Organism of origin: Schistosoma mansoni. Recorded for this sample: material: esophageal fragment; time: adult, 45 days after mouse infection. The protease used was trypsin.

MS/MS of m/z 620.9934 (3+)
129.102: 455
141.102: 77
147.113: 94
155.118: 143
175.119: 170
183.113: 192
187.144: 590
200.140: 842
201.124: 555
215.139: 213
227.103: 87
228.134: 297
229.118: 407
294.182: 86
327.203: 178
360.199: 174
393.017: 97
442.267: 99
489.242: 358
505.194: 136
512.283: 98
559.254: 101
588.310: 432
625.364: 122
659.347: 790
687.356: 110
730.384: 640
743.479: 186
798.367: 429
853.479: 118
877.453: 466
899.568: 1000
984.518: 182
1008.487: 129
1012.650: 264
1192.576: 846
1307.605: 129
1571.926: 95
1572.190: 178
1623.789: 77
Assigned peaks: 175.119 (y1); 360.199 (y3); 489.242 (y4); 588.310 (y5); 659.347 (y6); 730.384 (y7); 877.453 (y8); 1008.487 (y9); 1192.576 (y11); 1307.605 (y12); 228.134 (b2); 327.203 (b3); 853.479 (b8); 984.518 (b9); 200.140 (a2); 201.124 (VE-CO internal); 229.118 (VE internal); 442.267 (VVKD internal)
What it could be:
* NIVVKDPSMFAAVENAR (0.99)
Modifications: none; Calculated mass: 1859.9564 Da; Error: +1.1 ppm; Matched intensity: 59%; Backbone bonds with an ion: 12 of 16; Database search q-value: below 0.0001; Precursor neutral mass: 1859.958 Da